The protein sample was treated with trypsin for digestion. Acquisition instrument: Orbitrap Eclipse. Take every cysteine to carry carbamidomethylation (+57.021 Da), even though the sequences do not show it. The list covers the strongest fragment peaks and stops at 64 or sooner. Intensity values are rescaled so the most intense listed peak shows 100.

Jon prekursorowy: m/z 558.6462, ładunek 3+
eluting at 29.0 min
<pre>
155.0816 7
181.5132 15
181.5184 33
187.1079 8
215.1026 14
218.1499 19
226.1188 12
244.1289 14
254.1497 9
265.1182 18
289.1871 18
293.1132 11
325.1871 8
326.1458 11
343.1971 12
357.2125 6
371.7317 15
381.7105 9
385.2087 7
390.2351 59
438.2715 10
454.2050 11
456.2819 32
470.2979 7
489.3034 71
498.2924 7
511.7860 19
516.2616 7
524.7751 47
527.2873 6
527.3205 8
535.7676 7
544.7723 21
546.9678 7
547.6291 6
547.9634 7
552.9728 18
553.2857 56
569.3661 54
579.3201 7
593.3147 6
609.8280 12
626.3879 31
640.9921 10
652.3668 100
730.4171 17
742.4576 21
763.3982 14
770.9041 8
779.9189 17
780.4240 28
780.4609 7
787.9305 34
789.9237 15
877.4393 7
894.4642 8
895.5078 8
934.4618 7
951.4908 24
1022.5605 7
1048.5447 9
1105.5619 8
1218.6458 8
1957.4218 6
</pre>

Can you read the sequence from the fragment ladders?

The 3+ precursor ion, m/z 558.6462, has neutral mass 1672.917 Da.

The y ladder begins at 19.018 (water plus a proton) and is read from the C-terminus:
y2 218.1499: +199.1321 = possibly A + K (order not shown)
y3 289.1871: +71.0372 = A
y4 390.2351: +101.0480 = T
y5 489.3034: +99.0683 = V
y6 652.3668: +163.0634 = Y
y7 780.4240: +128.0572 = Q
y8 894.4642: +114.0402 = N
y9 951.4908: +57.0266 = G
y10 1048.5447: +97.0539 = P
y11 1105.5619: +57.0172 = G
y12 1218.6458: +113.0839 = L/I
Delta (MH+ - last y): 455.28 = an unassigned stretch

b series | from N-terminus | start H+ (1.007):
b2 215.1026: +214.0953 = possibly D + V (order not shown)
b3 343.1971: +128.0945 = K
b4 456.2819: +113.0848 = L/I
b5 569.3661: +113.0842 = L/I
b6 626.3879: +57.0218 = G
b8 780.4609: +154.0730 = possibly G + P (order not shown)
b10 1022.5605: +242.0996 = possibly N + Q (order not shown)

Together the steps give [gap 214.0953]KLLGPGNQYVTA[gap 199.1321], with each open stretch written as its mass. Any L could be I.

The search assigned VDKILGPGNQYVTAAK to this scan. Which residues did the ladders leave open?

- VD: calculated 214.095, observed 214.0953
- AK: calculated 199.132, observed 199.1321
Calculated mass 1672.915 Da; observed 1672.917 Da.

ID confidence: 99%
Annotated peaks: 155.0816 GP internal, 187.1079 a2, 215.1026 b2, 218.1499 y2, 244.1289 DK internal, 289.1871 y3, 325.1871 b3-H2O, 326.1458 GPGN internal, 343.1971 b3, 357.2125 DKI internal, 381.7105 y7-H2O^2+, 390.2351 y4, 438.2715 b4-H2O, 456.2819 b4, 470.2979 DKIL internal, 489.3034 y5, 511.7860 b10^2+, 516.2616 y10-NH3^2+, 524.7751 y10^2+, 544.7723 y11-NH3^2+, 552.9728 prec-NH3^3+, 553.2857 y11^2+, 569.3661 b5, 593.3147 b11^2+, 609.8280 y12^2+, 626.3879 b6, 652.3668 y6, 730.4171 y14^2+, 763.3982 y7-NH3, 780.4240 y7, 780.4609 b8, 787.9305 y15^2+, 877.4393 y8-NH3, 894.4642 y8, 934.4618 y9-NH3, 951.4908 y9, 1022.5605 b10, 1048.5447 y10, 1105.5619 y11, 1218.6458 y12